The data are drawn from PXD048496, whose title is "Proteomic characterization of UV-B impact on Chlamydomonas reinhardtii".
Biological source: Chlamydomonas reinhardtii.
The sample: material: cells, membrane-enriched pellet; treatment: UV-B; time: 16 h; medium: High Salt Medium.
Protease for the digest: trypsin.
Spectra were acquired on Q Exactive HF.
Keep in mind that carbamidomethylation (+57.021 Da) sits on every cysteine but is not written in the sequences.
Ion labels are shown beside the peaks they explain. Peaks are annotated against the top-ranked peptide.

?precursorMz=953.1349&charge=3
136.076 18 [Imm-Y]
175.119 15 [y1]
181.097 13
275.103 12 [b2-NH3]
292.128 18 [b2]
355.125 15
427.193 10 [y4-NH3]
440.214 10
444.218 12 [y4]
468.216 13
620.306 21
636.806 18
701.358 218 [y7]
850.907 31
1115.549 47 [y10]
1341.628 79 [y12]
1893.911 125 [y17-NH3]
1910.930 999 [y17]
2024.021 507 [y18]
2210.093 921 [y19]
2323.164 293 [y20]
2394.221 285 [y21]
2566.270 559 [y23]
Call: YQGDALWLPNTTRPEWLDGSLPGDR - 0.90
Chemical formula: C128H189N35O40
Calculated mass: 2856.3831 Da
Precursor error: -0.1 ppm
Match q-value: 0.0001
Protein match: Chlorophyll a-b binding protein CP29 (Lhcb4, Q93WD2)
Protein positions: 47-71
Protein's organism: Chlamydomonas reinhardtii